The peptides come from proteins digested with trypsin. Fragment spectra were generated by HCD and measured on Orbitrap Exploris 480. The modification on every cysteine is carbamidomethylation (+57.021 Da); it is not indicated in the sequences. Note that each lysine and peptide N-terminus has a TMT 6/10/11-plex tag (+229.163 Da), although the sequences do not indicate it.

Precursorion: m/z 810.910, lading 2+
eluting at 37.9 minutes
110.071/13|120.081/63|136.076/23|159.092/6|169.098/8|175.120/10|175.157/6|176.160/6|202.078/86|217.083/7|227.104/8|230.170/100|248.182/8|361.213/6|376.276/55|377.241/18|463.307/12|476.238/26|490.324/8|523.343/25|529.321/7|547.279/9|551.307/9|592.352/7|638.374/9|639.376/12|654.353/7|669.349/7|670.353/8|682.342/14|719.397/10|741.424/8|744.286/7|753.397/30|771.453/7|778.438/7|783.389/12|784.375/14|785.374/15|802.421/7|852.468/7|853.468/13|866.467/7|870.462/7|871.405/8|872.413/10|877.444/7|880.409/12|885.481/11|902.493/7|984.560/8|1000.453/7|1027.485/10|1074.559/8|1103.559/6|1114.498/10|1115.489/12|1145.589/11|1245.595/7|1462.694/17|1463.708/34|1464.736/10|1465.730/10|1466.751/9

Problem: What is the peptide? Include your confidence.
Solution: MDAGFEFMSK
Reliability: 0.99

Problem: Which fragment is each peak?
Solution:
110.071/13 unassigned|120.081/63 Imm-F|136.076/23 unassigned|159.092/6 unassigned|169.098/8 unassigned|175.120/10 unassigned|175.157/6 unassigned|176.160/6 unassigned|202.078/86 unassigned|217.083/7 unassigned|227.104/8 unassigned|230.170/100 whole tag|248.182/8 unassigned|361.213/6 b1+|376.276/55 y1+|377.241/18 unassigned|463.307/12 y2+|476.238/26 b2+|490.324/8 unassigned|523.343/25 unassigned|529.321/7 unassigned|547.279/9 b3+|551.307/9 unassigned|592.352/7 unassigned|638.374/9 unassigned|639.376/12 unassigned|654.353/7 unassigned|669.349/7 unassigned|670.353/8 unassigned|682.342/14 unassigned|719.397/10 unassigned|741.424/8 y4+|744.286/7 unassigned|753.397/30 unassigned|771.453/7 unassigned|778.438/7 unassigned|783.389/12 unassigned|784.375/14 unassigned|785.374/15 unassigned|802.421/7 unassigned|852.468/7 unassigned|853.468/13 unassigned|866.467/7 unassigned|870.462/7 y5+|871.405/8 unassigned|872.413/10 unassigned|877.444/7 unassigned|880.409/12 b6+|885.481/11 unassigned|902.493/7 unassigned|984.560/8 unassigned|1000.453/7 unassigned|1027.485/10 b7+|1074.559/8 y7+|1103.559/6 unassigned|1114.498/10 unassigned|1115.489/12 unassigned|1145.589/11 y8+|1245.595/7 unassigned|1462.694/17 unassigned|1463.708/34 unassigned|1464.736/10 unassigned|1465.730/10 unassigned|1466.751/9 unassigned

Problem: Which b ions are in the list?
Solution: b1, b2, b3, b6 and b7.

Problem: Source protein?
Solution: Xylose isomerase (xylA, A0A411DSX0, Chryseobacterium indologenes), residues 89 to 98 (other genes whose proteins hold it: 1).

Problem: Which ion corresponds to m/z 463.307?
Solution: Peak m/z 463.307 -> y2+: the last 2 residues (SK), charge 1+.